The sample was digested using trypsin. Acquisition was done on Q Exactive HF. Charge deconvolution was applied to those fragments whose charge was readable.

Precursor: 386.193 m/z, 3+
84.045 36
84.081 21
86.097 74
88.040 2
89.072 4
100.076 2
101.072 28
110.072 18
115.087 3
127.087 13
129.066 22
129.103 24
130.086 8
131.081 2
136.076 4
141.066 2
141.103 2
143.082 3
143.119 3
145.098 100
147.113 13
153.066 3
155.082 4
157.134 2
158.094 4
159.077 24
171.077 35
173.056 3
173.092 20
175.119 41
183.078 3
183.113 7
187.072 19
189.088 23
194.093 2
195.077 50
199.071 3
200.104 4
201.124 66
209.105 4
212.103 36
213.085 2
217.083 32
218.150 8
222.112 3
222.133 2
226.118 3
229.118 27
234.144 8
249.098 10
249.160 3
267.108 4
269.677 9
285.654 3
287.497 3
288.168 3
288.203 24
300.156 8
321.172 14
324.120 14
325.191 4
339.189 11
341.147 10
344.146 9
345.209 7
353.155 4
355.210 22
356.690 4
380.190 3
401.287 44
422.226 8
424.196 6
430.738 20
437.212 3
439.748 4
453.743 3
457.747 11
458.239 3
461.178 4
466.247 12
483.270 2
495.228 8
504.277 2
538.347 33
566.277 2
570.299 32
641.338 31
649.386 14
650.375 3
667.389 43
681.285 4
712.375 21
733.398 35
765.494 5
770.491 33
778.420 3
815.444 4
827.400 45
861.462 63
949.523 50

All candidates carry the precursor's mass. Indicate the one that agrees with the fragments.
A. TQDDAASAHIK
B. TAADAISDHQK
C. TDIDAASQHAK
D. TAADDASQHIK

Final answer: C, TDIDAASQHAK. For the b and y ions, the match counts are 1 for A, 2 for B, 12 for C and 2 for D.

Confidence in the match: 0.99
Fragment assignments:
* 86.097 = imm(L/I)
* 201.124 = y2-NH3
* 827.400 = y8
* 84.045 = imm(Q-NH3)
* 570.299 = y5
* 217.083 = b2
* 641.338 = y6
* 101.072 = imm(Q)
* 129.103 = y1-H2O
* 189.088 = a2
* 355.210 = y3
* 712.375 = y7
* 84.081 = imm(K-NH3)
* 110.072 = imm(H)
* 321.172 = y6²⁺
* 147.113 = y1
* 466.247 = y4-NH3
* 344.146 = int(DID)
* 130.086 = y1-NH3
* 300.156 = int(IDA)
* 218.150 = y2
* 424.196 = int(ASQH)
* 353.155 = int(SQH)
* 356.690 = y7²⁺
* 285.654 = y5²⁺
* 380.190 = precursor-H2O³⁺
* 199.071 = b2-H2O
* 483.270 = y4
* 88.040 = imm(D)